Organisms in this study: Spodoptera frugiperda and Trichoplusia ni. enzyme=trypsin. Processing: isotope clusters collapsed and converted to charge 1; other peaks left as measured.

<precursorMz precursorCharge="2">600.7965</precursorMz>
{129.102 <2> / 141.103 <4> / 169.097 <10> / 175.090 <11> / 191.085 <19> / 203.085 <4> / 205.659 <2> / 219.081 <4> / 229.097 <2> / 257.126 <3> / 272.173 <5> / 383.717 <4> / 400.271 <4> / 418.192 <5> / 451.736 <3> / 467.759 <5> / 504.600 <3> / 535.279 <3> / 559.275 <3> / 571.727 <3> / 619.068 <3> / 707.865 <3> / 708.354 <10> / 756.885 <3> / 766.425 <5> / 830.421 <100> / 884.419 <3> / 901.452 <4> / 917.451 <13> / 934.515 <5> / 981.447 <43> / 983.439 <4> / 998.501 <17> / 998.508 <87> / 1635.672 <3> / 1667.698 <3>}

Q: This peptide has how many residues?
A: It has 11 residues.

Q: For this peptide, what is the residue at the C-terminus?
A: The residue is arginine (R).

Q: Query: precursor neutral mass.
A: The m/z less the proton mass (1.00728), all multiplied by 2, is 1199.578 Da.

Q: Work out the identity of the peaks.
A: {"y2": 272.173, "y3": 400.271, "y7": 830.421, "y8": 901.452, "y9": 998.508, "y10++": 535.279, "b2": 203.085, "y7-CH4SO": 766.425, "y8-NH3": 884.419, "y9-CH4SO": 934.515, "a2": 175.090, "int(AP-CO)": 141.103, "int(AP)": 169.097, "int(AM(ox)-CO)": 191.085, "int(AM(ox))": 219.081}

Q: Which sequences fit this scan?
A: MAPAPAM(ox)DKPR (firm, 99%)

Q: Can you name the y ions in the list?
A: y2, y3, y7, y8, y9 and y10.